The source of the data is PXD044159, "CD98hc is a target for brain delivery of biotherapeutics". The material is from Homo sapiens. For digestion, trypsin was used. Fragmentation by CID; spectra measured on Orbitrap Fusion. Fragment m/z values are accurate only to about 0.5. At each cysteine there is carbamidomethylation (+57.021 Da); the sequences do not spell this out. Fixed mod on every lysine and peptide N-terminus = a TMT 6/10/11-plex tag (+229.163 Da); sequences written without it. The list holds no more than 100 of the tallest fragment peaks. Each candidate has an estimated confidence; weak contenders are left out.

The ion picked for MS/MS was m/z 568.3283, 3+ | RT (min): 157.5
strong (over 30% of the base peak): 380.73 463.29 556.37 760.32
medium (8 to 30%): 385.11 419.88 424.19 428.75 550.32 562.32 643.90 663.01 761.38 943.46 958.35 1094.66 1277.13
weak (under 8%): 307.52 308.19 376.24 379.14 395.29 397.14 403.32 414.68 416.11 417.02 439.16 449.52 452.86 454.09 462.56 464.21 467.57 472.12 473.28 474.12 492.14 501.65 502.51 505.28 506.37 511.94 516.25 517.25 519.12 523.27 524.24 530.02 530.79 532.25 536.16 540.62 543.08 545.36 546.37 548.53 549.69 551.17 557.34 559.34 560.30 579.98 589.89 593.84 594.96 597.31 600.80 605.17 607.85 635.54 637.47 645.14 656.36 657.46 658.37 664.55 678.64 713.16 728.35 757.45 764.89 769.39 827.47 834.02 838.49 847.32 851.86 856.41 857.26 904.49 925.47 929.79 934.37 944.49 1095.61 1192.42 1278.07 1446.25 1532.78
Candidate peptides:
  LLAELSSPFVNQR, near certain, 99%
Formula: C74[13C]4H128N19[15N]O22; Monoisotopic mass: 1701.9617 Da; Share of listed intensity explained: 43%; Bond coverage: 7 of 12; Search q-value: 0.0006; Source protein: TLC domain-containing protein 4 (TLCD4, Q96MV1); Neutral mass: 1701.963 Da
Peak identities:
463.29: b7-H2O++
760.32: y6
380.73: y6++
562.32: parent-H2O+++
761.38: y6 isotope
419.88: b6-H2O++
943.46: b7
643.90: b10++
385.11: b5++
424.19: y7++
428.75: b6++
656.36: b4
769.39: b5
856.41: b6
764.89: b12++
847.32: y7
516.25: y4
934.37: y8
944.49: b7 isotope
657.46: b4 isotope
467.57: y8++
524.24: y9++
857.26: b6 isotope
517.25: y4 isotope